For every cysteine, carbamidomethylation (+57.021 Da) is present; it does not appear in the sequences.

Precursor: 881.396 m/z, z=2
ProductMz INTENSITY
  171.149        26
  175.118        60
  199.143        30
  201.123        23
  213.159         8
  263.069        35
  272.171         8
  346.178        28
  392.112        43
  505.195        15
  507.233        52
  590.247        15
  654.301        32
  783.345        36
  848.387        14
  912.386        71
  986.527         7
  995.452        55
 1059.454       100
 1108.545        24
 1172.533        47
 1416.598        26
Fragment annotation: {"175.118": "y1+", "507.233": "y4+", "654.301": "y5+", "783.345": "y6+", "912.386": "y7+", "1059.454": "y8+", "1172.533": "y9+", "1416.598": "y11+", "199.143": "b2+", "346.178": "b3+", "590.247": "b5+", "848.387": "y7-CH4SO+", "995.452": "y8-CH4SO+", "1108.545": "y9-CH4SO+", "171.149": "a2+", "263.069": "internal M(ox)D", "392.112": "internal M(ox)DE", "505.195": "internal M(ox)DEL"}
Sequence: VVM(ox)DELFEEFGQM(ox)R (99%)
Modifications: oxidation on M3 and oxidation on M13
Formula: C76H116N18O26S2
Matched intensity: 94%
Bond coverage: 9 of 13
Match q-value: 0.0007
Neutral mass: 1760.777 Da
Residues the ladder does not order: D4-E5, G11-M13

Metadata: Digestion was done with trypsin. Tandem mass spectra were obtained on Q Exactive HF.